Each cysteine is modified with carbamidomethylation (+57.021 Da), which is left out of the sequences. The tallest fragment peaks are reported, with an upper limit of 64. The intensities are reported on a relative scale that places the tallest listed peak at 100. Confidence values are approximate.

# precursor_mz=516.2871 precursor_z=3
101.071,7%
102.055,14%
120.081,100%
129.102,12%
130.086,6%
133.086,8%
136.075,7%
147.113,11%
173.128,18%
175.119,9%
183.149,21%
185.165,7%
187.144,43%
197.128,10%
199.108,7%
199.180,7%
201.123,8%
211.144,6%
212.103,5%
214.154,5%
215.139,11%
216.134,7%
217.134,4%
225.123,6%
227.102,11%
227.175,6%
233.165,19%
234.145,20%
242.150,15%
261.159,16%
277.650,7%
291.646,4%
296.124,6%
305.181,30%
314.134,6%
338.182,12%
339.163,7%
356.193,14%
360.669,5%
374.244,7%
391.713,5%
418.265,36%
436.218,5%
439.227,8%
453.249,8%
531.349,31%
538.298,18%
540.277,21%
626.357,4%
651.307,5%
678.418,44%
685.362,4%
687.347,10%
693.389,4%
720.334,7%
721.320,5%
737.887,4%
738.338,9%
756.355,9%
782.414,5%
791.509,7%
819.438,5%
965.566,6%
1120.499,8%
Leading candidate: QLNPESSLFIIASK
Posterior probability: 0.99
PTMs: none | Elemental formula: C70H115N17O22 | Calculated monoisotopic mass: 1545.8403 Da | Mass error: -0.5 ppm | Cleavages seen: 11 of 13 | Source protein: Glucose-6-phosphate isomerase (GPI, P06744) | Location: 198-211 | Species: Homo sapiens | Precursor neutral mass: 1545.839 Da | Order not shown by the fragments: Q1-L2
Matched peaks: a1 at 101.071 | immonium E at 102.055 | immonium F at 120.081 | y1-H2O at 129.102 | y1-NH3 at 130.086 | y1 at 147.113 | internal PE-CO at 199.108 | internal II-CO at 199.180 | y4-NH3(2+) at 201.123 | internal NP at 212.103 | a2 at 214.154 | y2-H2O at 216.134 | b2-NH3 at 225.123 | internal PE at 227.102 | internal II at 227.175 | internal LF-CO at 233.165 | y2 at 234.145 | b2 at 242.150 | internal LF at 261.159 | internal PES-H2O at 296.124 | y3 at 305.181 | internal PES at 314.134 | b3-H2O at 338.182 | b3-NH3 at 339.163 | b3 at 356.193 | internal LFI at 374.244 | y4 at 418.265 | b4-NH3 at 436.218 | b4 at 453.249 | y5 at 531.349 | b6-H2O at 651.307 | y6 at 678.418 | b7-H2O at 738.338 | b7 at 756.355 | y7 at 791.509 | y9 at 965.566

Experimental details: Taxonomy: Homo sapiens. Experimental condition: material: colorectal tissue, microdissected cells (FFPE); clinical group: adenoma. Fragmentation technique: HCD.